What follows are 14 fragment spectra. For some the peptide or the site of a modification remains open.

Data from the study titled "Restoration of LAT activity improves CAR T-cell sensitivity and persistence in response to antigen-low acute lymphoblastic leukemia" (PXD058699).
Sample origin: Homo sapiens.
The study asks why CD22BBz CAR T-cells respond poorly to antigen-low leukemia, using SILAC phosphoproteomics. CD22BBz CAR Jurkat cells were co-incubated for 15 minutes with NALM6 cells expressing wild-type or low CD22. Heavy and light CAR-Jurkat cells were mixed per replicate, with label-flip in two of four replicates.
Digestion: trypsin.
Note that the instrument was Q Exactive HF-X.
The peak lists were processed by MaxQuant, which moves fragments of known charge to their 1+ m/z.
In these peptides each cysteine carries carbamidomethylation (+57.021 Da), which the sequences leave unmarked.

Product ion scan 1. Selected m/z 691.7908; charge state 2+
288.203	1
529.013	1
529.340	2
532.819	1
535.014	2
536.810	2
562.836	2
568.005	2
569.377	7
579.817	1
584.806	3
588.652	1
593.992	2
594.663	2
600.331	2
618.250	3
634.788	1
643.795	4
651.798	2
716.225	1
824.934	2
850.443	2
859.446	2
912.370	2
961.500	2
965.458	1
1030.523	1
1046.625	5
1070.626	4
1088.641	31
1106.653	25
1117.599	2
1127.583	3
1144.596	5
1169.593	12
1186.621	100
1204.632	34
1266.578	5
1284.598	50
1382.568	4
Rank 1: none found

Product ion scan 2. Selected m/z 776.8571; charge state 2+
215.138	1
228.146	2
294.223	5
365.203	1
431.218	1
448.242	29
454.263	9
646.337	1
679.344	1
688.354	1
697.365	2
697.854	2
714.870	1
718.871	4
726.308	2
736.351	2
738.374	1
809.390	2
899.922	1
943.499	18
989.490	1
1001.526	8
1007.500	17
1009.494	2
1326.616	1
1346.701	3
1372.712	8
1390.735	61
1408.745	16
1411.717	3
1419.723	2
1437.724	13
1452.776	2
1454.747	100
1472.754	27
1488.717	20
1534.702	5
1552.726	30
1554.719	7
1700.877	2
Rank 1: unknown

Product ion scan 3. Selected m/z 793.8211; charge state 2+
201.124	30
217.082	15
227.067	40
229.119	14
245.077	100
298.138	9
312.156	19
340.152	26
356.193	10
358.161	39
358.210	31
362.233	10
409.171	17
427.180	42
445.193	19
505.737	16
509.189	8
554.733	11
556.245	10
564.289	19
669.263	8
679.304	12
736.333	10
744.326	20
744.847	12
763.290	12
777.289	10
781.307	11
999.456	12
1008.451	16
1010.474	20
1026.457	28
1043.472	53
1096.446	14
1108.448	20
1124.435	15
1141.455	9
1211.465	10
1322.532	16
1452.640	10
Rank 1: no confident match

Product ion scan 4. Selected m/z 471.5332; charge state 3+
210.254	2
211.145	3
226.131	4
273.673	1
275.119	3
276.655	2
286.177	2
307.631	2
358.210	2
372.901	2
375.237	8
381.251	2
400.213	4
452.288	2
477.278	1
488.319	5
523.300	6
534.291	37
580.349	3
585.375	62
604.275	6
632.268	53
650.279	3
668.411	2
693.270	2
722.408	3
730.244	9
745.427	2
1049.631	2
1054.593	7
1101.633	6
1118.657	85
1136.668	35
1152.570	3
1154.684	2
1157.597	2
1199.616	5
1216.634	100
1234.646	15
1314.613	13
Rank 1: none found

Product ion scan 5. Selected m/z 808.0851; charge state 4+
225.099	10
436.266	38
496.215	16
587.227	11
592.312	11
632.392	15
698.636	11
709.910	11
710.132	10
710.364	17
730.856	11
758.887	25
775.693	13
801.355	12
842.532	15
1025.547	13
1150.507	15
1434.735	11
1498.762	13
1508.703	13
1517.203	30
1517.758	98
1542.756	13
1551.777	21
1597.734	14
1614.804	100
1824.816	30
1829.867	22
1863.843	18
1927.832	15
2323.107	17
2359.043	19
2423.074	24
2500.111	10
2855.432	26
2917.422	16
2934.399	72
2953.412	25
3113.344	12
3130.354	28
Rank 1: SHMSGSPGPGGS(ph)NTAPST(ph)PVIGGSDKPGM(ox)EEK
Estimated confidence: less likely, 20%
Could also be: SHMSGSPGPGGSNT(ph)APST(ph)PVIGGSDKPGM(ox)EEK [less likely, 15%]; SHMSGSPGPGGSNTAPS(ph)T(ph)PVIGGSDKPGM(ox)EEK [less likely, 5%]
Fragment assignments, taking the likeliest candidate:
y_17	1824.82
y_11	1150.51
y_15-H3PO4	1542.76
b_6	587.23
b_2	225.10

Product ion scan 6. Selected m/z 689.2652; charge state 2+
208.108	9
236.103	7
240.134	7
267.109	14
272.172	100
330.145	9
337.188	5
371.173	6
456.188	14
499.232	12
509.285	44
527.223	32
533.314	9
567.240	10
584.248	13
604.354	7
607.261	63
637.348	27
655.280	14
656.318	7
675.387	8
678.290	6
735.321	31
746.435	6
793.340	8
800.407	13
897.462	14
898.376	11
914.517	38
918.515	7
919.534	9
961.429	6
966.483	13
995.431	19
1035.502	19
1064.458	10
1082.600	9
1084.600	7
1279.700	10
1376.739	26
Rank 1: GASS(ph)PYGAPGT(ph)PR
Estimated confidence: highly likely, 85%
Could also be: GAS(ph)SPYGAPGT(ph)PR [less likely, 15%]
Monoisotopic mass: 1376.5163 Da | Taxon: Homo sapiens
Fragment assignments, taking the likeliest candidate:
y_2	272.17
y_5	607.26
y_5-H3PO4	509.29
y_7	735.32
y_7-H3PO4	637.35
y_9	995.43
y_9-H3PO4	897.46
y_8-H3PO4	800.41
y_8	898.38
y_10-H3PO4	1064.46
y_6	678.29

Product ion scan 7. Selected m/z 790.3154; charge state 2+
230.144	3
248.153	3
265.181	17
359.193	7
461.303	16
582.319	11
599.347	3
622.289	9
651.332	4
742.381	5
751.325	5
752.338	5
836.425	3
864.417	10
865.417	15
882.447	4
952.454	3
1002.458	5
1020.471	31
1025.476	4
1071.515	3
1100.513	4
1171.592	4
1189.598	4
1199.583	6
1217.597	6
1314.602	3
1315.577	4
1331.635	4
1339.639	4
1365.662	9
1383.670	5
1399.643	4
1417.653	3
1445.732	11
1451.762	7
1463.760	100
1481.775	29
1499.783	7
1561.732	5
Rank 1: SGM(ox)NS(ph)PLRTT(ph)PDK
Estimated confidence: less likely, 15%
Could also be: S(ph)GM(ox)NSPLRTT(ph)PDK [less likely, 15%]; S(ph)GM(ox)NS(ph)PLRTTPDK [less likely, 10%]; SGM(ox)NS(ph)PLRT(ph)TPDK [less likely, 5%]
Fragment assignments, taking the likeliest candidate:
y_3	359.19

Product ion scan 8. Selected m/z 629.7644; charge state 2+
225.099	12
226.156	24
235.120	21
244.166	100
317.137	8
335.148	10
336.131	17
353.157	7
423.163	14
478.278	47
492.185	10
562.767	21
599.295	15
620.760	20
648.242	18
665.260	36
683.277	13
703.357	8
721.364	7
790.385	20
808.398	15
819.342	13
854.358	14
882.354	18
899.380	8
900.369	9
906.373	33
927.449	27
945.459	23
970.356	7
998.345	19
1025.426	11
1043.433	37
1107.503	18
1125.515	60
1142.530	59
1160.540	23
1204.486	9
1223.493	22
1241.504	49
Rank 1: QSHSSSS(ph)PHPK
Estimated confidence: highly likely, 85%
Could also be: QSHSSS(ph)SPHPK [less likely, 10%]; QSHSS(ph)SSPHPK [less likely, 5%]
Monoisotopic mass: 1257.5139 Da | Taxon: Homo sapiens
Fragment assignments, taking the likeliest candidate:
y_2	244.17
y_4	478.28
y_9	1043.43
y_8	906.37
y_2-H2O	226.16
y_9-H3PO4	945.46
internal PH	235.12
p-H2O^2	620.76
b_9-NH3	998.35
b_3-NH3	336.13
y_8-H3PO4	808.40
b_4-NH3	423.16
y_7	819.34
b_7-H3PO4	683.28
internal SH	225.10
y_9-H2O	1025.43
b_3-H2O	335.15
y_7-H3PO4	721.36
b_3	353.16

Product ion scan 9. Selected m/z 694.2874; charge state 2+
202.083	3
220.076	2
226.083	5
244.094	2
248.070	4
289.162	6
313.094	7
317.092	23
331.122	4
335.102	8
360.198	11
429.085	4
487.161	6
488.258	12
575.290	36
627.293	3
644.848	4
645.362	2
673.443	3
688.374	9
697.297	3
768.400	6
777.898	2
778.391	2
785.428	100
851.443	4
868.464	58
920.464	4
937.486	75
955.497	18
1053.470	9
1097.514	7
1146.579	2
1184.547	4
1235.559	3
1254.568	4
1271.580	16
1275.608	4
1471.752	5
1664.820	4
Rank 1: SSCST(ph)PLSQANR
Estimated confidence: almost certain, 98%
Could also be: -
Monoisotopic mass: 1386.5599 Da | Taxon: Homo sapiens
Fragment assignments:
y_7	785.43
y_8-H3PO4	868.46
y_5	575.29
b_3-H2O	317.09
y_9-H3PO4	955.50
y_4	488.26
y_3	360.20
y_9	1053.47
y_6	688.37
b_3	335.10
y_7-NH3	768.40
y_2	289.16
internal SC	248.07
internal CST(ph)	429.09
internal SC-CO	220.08

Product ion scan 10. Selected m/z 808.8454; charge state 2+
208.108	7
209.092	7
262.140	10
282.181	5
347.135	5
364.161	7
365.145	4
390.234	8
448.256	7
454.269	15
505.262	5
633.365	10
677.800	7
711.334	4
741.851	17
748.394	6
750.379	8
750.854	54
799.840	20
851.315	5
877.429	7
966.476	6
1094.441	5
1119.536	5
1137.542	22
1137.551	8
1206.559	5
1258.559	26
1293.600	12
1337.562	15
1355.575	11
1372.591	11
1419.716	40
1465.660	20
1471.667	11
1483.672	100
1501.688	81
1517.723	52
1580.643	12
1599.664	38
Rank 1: QPSS(ph)PYEDKDKDK
Estimated confidence: more likely than not, 80%
Could also be: QPS(ph)SPYEDKDKDK [less likely, 15%]
Taxon: Homo sapiens
Fragment assignments, taking the likeliest candidate:
y_9	1137.54
p-H2O^2	799.84
b_11-H2O	1337.56
y_11-H3PO4	1293.60
b_11	1355.58
b_12-H3PO4	1372.59
y_5	633.37
y_2	262.14
y_3	390.23
b_2-H2O	208.11
b_2-NH3	209.09
y_7	877.43
y_6	748.39
y_10-H3PO4	1206.56
y_9-H2O	1119.54
y_4	505.26

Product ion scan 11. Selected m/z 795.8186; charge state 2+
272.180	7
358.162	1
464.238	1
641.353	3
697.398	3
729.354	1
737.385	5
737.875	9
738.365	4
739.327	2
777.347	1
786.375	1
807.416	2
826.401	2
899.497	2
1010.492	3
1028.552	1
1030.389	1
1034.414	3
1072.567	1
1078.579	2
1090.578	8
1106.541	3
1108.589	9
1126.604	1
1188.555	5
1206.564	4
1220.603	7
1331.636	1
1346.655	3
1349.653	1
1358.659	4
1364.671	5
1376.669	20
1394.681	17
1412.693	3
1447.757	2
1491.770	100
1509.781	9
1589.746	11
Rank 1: GNDPLTSS(ph)PGRS(ph)SR
Estimated confidence: less likely, 20%
Could also be: GNDPLTSS(ph)PGRSS(ph)R [less likely, 15%]; GNDPLT(ph)SSPGRS(ph)SR [less likely, 5%]; GNDPLTS(ph)SPGRS(ph)SR [less likely, 5%]
Fragment assignments, taking the likeliest candidate:
y_11-H3PO4	1206.56
y_6-H3PO4	641.35
y_6	739.33

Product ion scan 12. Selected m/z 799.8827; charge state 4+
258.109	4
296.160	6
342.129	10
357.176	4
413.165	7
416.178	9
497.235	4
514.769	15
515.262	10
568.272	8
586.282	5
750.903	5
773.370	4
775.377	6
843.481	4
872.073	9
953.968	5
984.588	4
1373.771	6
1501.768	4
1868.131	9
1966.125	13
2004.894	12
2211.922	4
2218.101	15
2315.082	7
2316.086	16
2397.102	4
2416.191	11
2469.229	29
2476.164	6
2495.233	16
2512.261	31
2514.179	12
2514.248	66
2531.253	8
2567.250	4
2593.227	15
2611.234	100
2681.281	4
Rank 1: GTQEVAPPTPLTPTSHTANTS(ph)PRPVSGMER
Estimated confidence: about even, 40%
Could also be: GTQEVAPPTPLTPTS(ph)HTANTSPRPVSGMER [less likely, 5%]; GTQEVAPPTPLTPT(ph)SHTANTSPRPVSGMER [less likely, 5%]
Fragment assignments, taking the likeliest candidate:
y_24	2611.23
y_21	2316.09
y_21-H3PO4	2218.10
y_9^2	514.77
y_24-H2O	2593.23
y_23	2514.18
y_18	2004.89
y_23-H3PO4	2416.19
b_4	416.18
b_6-H2O	568.27
y_7	775.38
internal PPT	296.16
b_6	586.28
y_18-H3PO4^2	953.97
internal QE	258.11
internal QEV	357.18
b_5-H2O	497.24

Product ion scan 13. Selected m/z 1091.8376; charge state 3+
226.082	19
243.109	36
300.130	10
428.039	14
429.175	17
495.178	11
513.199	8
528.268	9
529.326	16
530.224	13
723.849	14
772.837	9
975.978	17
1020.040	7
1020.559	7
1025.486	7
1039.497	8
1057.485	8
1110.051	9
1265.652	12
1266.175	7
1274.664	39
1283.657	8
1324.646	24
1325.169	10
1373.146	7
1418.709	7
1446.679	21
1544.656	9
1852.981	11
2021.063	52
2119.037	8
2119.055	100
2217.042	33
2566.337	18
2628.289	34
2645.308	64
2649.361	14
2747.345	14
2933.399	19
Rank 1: NQGETPTTEVPAPFFLPASLS(ph)ANNT(ph)PTRR
Estimated confidence: about even, 40%
Could also be: NQGETPTTEVPAPFFLPAS(ph)LSANNT(ph)PTRR [less likely, 35%]; NQGETPTTEVPAPFFLPAS(ph)LS(ph)ANNTPTRR [less likely, 10%]
Taxon: Homo sapiens
Fragment assignments, taking the likeliest candidate:
y_19-H3PO4	2119.06
b_2	243.11
y_19	2217.04
y_13-H3PO4	1446.68
b_2-NH3	226.08
y_27-H3PO4	2933.40
b_4	429.18
y_17-H3PO4^2	975.98
y_4	529.33
y_25-H3PO4	2747.35
y_13-H3PO4^2	723.85
b_5	530.22
b_3	300.13
y_13^2	772.84
y_13	1544.66
internal PTTEV	528.27
b_5-NH3	513.20
b_10	1057.49

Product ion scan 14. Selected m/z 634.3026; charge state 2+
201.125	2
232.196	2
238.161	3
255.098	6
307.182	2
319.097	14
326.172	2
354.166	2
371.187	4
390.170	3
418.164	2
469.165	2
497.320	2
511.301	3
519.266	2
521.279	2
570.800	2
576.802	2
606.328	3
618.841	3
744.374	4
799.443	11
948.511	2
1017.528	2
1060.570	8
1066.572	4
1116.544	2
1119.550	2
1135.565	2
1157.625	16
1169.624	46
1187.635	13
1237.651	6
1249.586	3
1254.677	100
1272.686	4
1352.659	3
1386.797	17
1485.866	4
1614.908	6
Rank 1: MRT(ph)PSNLAAAR
Estimated confidence: about even, 60%
Could also be: -
Fragment assignments:
y_8	799.44
b_3-H3PO4	371.19
b_3	469.17
y_10-NH3	1119.55